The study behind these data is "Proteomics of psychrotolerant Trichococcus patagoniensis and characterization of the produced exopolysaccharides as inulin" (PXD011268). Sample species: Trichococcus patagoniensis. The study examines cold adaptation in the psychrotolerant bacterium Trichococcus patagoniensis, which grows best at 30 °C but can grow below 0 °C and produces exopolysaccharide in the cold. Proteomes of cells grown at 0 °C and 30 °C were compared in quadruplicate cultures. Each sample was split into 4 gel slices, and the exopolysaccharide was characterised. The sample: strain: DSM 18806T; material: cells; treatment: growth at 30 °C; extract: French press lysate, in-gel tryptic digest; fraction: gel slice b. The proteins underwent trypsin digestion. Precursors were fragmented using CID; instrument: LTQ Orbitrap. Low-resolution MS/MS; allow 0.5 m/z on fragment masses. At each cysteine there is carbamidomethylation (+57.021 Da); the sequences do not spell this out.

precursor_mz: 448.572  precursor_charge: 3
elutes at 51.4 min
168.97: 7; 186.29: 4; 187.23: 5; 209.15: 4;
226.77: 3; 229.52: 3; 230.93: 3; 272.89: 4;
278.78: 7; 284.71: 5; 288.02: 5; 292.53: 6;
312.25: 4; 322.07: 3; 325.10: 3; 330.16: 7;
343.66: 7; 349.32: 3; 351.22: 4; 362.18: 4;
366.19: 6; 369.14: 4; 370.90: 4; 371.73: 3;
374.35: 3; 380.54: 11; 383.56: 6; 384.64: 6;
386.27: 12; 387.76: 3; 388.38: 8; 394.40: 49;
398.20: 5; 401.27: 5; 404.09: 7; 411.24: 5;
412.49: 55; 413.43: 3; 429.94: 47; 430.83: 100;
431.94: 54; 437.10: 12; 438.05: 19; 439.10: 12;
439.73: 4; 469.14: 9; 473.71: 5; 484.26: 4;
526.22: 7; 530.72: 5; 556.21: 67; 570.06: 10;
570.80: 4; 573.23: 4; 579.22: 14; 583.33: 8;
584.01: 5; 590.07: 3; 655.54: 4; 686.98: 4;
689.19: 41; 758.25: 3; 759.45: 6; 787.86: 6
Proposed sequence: VSPLEYVSFFR
Confidence in the match: very strong, 99%
Formula: C65H94N14O17
Cleavages seen: 6 of 10
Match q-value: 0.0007
Source protein: CvpA family protein (C8U37_10541, A0A2T5IMU3)
Residues: 160-170
Observed mass: 1342.694 Da
Peak labels:
y2: 322.07
y3: 469.14
y4: 556.21
y9++: 579.22
b5: 526.22
b6: 689.19
b7++: 394.40
b8++: 438.05